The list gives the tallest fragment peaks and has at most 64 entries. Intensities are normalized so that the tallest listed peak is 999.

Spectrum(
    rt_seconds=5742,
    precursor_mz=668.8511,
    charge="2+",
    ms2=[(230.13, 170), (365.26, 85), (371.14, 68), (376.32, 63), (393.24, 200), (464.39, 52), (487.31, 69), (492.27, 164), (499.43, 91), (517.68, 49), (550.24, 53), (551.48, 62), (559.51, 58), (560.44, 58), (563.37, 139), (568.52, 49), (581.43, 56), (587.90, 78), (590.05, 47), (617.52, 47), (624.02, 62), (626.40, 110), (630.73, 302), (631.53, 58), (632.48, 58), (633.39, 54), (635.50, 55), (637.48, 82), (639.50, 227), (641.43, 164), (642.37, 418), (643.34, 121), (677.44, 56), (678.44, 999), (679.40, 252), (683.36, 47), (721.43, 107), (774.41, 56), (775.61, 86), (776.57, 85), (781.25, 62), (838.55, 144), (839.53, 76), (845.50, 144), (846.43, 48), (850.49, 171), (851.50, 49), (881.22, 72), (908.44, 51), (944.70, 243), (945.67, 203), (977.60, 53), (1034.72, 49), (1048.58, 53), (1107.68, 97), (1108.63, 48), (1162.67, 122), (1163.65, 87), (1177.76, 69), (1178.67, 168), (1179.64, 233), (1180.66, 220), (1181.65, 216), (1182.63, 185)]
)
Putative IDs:
* [+229.1629]-YVADC[+57.0215]PINR (very strong)
Mods: a TMT 6/10/11-plex tag on the N-terminus and carbamidomethylation on C5
Monoisotopic mass: 1335.6808 Da
Intensity explained: 44%
Bond coverage: 7 of 8
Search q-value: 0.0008
Fragment assignments: y4 at 499.43 | y6 at 774.41 | y7 at 845.50 | y8 at 944.70 | b1 at 393.24 | b2 at 492.27 | b3 at 563.37 | b4 at 678.44 | b5 at 838.55 | b7 at 1048.58 | b8 at 1162.67 | y5-17 at 642.37 | a1 at 365.26 | a2 at 464.39 | y5-17+i at 643.34 | b4+i at 679.40 | b5+i at 839.53 | y7+i at 846.43 | b8+i at 1163.65

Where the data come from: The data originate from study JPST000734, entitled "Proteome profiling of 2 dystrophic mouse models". This one is from Mus musculus. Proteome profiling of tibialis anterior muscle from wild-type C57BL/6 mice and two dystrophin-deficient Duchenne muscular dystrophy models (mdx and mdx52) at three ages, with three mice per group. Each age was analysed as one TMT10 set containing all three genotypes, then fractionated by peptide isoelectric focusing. Conditions of this sample: strain: C57BL/6 background; material: tibialis anterior muscle; health: mixed: healthy and Duchenne muscular dystrophy models; time: 80 weeks of age; multiplexed genotypes: wild type, mdx, mdx52 (3 mice each). The protease used was trypsin. MS2 spectra: CID, acquired on Q Exactive. MS2 resolution: low (0.5 m/z tolerance).